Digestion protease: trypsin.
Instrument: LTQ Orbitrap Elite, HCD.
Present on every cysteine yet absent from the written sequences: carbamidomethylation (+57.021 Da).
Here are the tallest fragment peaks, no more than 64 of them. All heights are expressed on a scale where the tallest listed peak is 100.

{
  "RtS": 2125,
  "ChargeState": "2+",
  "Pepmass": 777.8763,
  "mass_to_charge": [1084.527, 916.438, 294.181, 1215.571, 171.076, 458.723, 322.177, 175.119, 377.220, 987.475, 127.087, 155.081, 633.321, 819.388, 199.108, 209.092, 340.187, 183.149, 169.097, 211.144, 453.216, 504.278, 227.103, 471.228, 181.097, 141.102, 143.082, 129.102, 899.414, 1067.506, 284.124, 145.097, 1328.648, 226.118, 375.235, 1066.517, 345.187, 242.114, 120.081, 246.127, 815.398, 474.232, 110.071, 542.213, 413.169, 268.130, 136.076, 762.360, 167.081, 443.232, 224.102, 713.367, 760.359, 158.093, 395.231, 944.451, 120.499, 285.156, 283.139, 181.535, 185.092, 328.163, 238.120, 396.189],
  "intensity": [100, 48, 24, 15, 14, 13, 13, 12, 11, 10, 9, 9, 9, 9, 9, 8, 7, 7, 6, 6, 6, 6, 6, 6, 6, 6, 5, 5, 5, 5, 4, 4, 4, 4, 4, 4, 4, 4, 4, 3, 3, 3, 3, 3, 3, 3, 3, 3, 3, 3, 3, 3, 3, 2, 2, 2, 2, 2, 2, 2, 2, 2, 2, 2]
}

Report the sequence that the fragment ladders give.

Precursor at m/z 777.8763 and 2+, hence neutral mass 1553.738 Da.

Take water plus a proton (19.018) as the start and read the y series from the C-terminus:
y1 175.119: +156.101 = R
y3 375.235: +200.116 = possibly L/I + S, or T + V (order not shown)
y4 504.278: +129.043 = E
y5 633.321: +129.043 = E
y6 762.360: +129.039 = perhaps E
y7 819.388: +57.028 = G
y8 916.438: +97.050 = P
y9 987.475: +71.037 = A
y10 1084.527: +97.052 = P
y11 1215.571: +131.044 = M
y12 1328.648: +113.077 = L/I
Taking the last y ion from MH+ leaves 226.10 = possibly E + P (order not shown)

Reading from the N-terminal end, the b series starts at a proton (1.007):
b2 227.103: +226.096 = possibly E + P (order not shown)
b3 340.187: +113.084 = L/I
b4 471.228: +131.041 = M

So far the sequence reads [gap 226.096]LMPAPG[gap 129.039]EE[gap 200.116]R, with masses in place of the unread parts. I and L are not distinguished.

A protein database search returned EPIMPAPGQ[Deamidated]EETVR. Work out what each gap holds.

226.096 = EP (calculated 226.095)
129.039 = Q[Deamidated] (calculated 129.043)
200.116 = TV (calculated 200.116)
The whole peptide comes to 1553.740 Da, against 1553.738 measured.

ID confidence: confident
Peaks accounted for:
mz,ion
127.087,int. PG-CO
141.102,int. PA-CO
155.081,int. PG
158.093,y1-NH3
169.097,int. PA
175.119,y1
183.149,int. PI-CO
199.108,a2
209.092,b2-H2O
211.144,int. PI
226.118,int. APG
227.103,b2
284.124,int. PGQ[Deamidated]
322.177,b3-H2O
340.187,b3
375.235,y3
413.169,int. PGQ[Deamidated]E
443.232,a4
453.216,b4-H2O
458.723,y8++
471.228,b4
504.278,y4
542.213,int. PGQ[Deamidated]EE
633.321,y5
762.360,y6
819.388,y7
899.414,y8-NH3
916.438,y8
987.475,y9
1066.517,y10-H2O
1067.506,y10-NH3
1084.527,y10
1215.571,y11
1328.648,y12